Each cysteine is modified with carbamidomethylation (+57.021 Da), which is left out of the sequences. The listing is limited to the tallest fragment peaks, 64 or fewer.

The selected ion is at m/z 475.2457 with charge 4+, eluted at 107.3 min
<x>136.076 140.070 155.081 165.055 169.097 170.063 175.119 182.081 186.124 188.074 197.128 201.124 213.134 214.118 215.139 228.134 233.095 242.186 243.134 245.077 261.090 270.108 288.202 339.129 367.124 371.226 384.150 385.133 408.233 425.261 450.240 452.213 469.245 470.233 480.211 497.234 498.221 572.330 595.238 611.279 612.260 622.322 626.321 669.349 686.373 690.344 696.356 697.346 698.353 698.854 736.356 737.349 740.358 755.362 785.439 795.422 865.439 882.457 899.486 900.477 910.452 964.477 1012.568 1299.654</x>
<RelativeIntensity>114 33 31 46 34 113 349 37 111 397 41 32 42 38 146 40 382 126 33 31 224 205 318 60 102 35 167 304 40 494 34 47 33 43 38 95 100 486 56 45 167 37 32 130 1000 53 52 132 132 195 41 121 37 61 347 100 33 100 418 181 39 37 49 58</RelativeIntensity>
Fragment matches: 175.119 y1 +R | 288.202 y2 +L | 425.261 y3 +H | 213.134 y3 2+ | 572.330 y4 +F | 686.373 y5 +N | 785.439 y6 +V | 899.486 y7 +N | 450.240 y7 2+ | 1012.568 y8 +L | 1299.654 y11 +GDN[+0.9840] | 698.854 y12 2+ +P | 261.090 b2 +ME | 737.349 b13 2+ | 408.233 y3-NH3 | 669.349 y5-NH3 | 882.457 y7-NH3 | 690.344 y12-NH3 2+ | 233.095 a2 | 155.081 PG internal | 186.124 NV-CO internal | 214.118 NV internal | 215.139 EL-CO internal | 228.134 LN internal | 242.186 LK internal | 243.134 EL internal | 270.108 PGD internal | 371.226 ELK internal | 385.133 PGDN[+0.9840] internal | 498.221 PGDN[+0.9840]L internal | 612.260 PGDN[+0.9840]LN internal
Best candidate: MELKPGDN[+0.9840]LNVNFHLR [strong, 90%]
Theoretical neutral mass: 1896.9516 Da; Mass error: +1.1 ppm; Cleavages seen: 11 of 15; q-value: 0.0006; Observed mass: 1896.954 Da; Order not fixed by the main ion series: M1-E2, L3-K4, G6-N8

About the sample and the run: The protease here was trypsin. Data were collected on Q Exactive Plus.